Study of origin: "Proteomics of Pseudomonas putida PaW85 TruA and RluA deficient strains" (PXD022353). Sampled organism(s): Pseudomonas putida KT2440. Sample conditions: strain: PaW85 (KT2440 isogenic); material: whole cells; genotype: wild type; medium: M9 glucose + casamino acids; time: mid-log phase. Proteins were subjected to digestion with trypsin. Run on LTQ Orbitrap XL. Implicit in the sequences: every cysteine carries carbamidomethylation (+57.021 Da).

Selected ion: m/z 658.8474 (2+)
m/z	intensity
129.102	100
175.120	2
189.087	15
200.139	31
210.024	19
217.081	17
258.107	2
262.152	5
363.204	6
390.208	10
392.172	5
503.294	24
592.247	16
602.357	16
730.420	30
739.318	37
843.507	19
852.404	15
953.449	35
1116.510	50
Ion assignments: {"y1": 175.120, "a2": 189.087, "b2": 217.081, "y2": 262.152, "y3": 390.208, "y4": 503.294, "y5": 602.357, "y6": 730.420, "y7": 843.507}
Match: SEEQLQVLQSR (90%)
Modified residues: none
Molecular formula: C54H93N17O21
Theoretical neutral mass: 1315.6732 Da
Bonds covered: 8 of 10
Protein match: Lipoprotein (PP_4199, Q88F99)
Location: 95-105
Neutral mass: 1315.680 Da
Probably co-isolated: AKYTLFAEGCR (2+, m/z 658.33): b2 200.139, b3 363.204, y3 392.172, y5 592.247, y6 739.318, y7 852.404, y8 953.449, y9 1116.510